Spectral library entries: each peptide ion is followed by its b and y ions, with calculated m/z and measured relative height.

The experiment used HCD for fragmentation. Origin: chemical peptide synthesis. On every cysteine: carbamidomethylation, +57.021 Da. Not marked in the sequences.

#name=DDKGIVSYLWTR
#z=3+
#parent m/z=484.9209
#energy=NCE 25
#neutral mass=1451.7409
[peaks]
175.119[62] y1; 231.627[49] y3(2+); 276.167[124] y2
288.169[107] y4(2+); 358.185[37] b7(2+); 359.156[15] b3
369.700[60] y5(2+); 413.216[28] y6(2+); 416.178[22] b4
439.716[16] b8(2+); 462.246[999] y3; 529.262[192] b5
575.330[509] y4; 628.330[159] b6; 715.362[181] b7
738.393[145] y5; 825.425[168] y6; 878.425[257] b8
991.509[32] b9

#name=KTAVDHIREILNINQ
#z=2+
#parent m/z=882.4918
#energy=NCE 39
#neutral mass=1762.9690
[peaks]
147.076[999] y1; 230.150[209] b2; 261.119[894] y2
301.187[194] b3; 374.203[51] y3; 400.255[144] b4
461.267[136] b8(2+); 515.282[286] b5; 525.788[547] b9(2+)
582.330[555] b10(2+); 638.872[326] b11(2+); 652.341[215] b6
695.894[782] b12(2+); 752.436[63] b13(2+); 765.425[236] b7
809.457[57] b14(2+); 921.526[169] b8; 999.558[175] y8
1050.569[300] b9; 1112.642[139] y9; 1163.653[139] b10
1249.701[414] y10; 1276.737[153] b11; 1364.728[160] y11
1390.780[330] b12; 1534.834[45] y13

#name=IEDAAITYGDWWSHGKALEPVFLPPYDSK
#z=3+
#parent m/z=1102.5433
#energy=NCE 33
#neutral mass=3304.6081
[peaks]
147.113[17] y1; 234.145[53] y2; 243.134[116] b2
349.172[31] y3; 358.161[196] b3; 410.216[12] y7(2+)
429.198[83] b4; 500.235[153] b5; 512.235[28] y4
609.288[102] y5; 613.319[23] b6; 706.341[999] y6
714.367[14] b7; 819.425[82] y7; 877.430[7] b8
899.480[10] y16(2+); 942.996[10] y17(2+); 966.493[41] y8
1036.036[8] y18(2+); 1129.076[15] y19(2+); 1162.614[95] y10
1215.100[14] y21(2+); 1291.657[21] y11; 1296.632[19] y22(2+)
1347.155[49] y23(2+); 1403.697[37] y24(2+); 1404.741[30] y12
1475.778[23] y13; 1660.895[11] y15

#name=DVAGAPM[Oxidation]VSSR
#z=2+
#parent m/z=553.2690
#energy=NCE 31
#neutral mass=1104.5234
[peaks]
175.119[33] y1; 215.103[584] b2; 262.151[32] y2
286.140[135] b3; 343.161[237] b4; 346.673[793] y6(2+)
349.183[166] y3; 382.192[125] y7(2+); 414.198[110] b5
446.221[147] y9(2+); 448.251[89] y4; 595.287[55] y5
692.340[999] y6; 763.377[126] y7; 820.398[558] y8
891.435[705] y9

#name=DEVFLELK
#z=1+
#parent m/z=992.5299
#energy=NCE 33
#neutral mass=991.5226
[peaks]
147.113[118] y1; 245.077[508] b2; 260.197[257] y2
344.145[999] b3; 389.239[215] y3; 491.214[469] b4
502.324[233] y4; 604.298[207] b5; 649.392[196] y5
733.340[169] b6; 748.460[59] y6; 846.424[20] b7
877.503[30] y7

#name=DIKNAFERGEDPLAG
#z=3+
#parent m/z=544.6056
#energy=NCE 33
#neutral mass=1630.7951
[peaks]
147.076[489] y2; 229.118[54] b2; 260.160[5] y3
357.213[19] y4; 471.256[26] b4; 487.756[15] b8(2+)
542.293[27] b5; 580.788[142] b10(2+); 581.280[86] y11(2+)
601.283[3] y6; 638.302[999] y12(2+); 686.828[275] b12(2+)
689.362[4] b6; 743.370[144] b13(2+); 974.505[6] b8
1031.527[3] b9; 1160.569[11] b10; 1161.553[6] y11
1275.596[18] y12

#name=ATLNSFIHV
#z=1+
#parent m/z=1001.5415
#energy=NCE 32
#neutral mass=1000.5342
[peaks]
173.092[35] b2; 255.145[999] y2; 286.176[14] b3
368.229[218] y3; 400.219[60] b4; 487.251[103] b5
515.298[67] y4; 602.330[76] y5; 634.320[140] b6
716.373[58] y6; 747.404[62] b7; 829.457[49] y7
884.462[186] b8; 930.504[15] y8